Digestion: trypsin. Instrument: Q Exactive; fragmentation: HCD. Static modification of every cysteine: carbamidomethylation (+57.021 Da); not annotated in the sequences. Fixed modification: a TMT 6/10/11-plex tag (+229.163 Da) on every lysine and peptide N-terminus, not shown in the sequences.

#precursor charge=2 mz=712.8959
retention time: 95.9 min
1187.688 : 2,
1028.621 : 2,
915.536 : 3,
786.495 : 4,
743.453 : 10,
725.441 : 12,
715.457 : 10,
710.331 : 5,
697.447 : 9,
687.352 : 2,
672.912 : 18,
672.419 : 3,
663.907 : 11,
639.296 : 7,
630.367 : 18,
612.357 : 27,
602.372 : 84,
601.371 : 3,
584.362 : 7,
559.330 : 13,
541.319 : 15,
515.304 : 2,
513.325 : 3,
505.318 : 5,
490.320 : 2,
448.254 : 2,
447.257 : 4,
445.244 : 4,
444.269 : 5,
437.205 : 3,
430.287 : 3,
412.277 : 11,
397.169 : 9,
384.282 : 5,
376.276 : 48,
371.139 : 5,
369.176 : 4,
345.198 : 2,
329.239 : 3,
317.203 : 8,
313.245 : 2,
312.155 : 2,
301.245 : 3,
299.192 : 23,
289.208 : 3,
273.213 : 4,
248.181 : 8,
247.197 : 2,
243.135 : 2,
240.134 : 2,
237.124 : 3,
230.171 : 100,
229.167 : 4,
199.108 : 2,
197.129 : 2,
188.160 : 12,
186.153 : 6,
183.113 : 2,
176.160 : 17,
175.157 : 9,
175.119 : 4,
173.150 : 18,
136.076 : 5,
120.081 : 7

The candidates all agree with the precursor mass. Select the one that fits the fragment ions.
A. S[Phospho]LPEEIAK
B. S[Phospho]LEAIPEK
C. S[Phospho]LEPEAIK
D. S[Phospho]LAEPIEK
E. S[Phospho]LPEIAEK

Chosen: B (S[Phospho]LEAIPEK). b and y ions that find a matching peak: 4 for A, 10 for B, 6 for C, 7 for D and 5 for E.

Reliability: 99%
Marked peaks: 376.276: y(1); 505.318: y(2); 602.372: y(3); 715.457: y(4); 786.495: y(5); 915.536: y(6); 1028.621: y(7); 397.169: b(1); 639.296: b(3); 710.331: b(4); 584.362: y(3)-H2O; 697.447: y(4)-H2O; 412.277: b(2)-H3PO4; 541.319: b(3)-H3PO4; 612.357: b(4)-H3PO4; 725.441: b(5)-H3PO4; 369.176: a(1); 663.907: parent-H3PO4^2; 243.135: int LE; 230.171: tag ion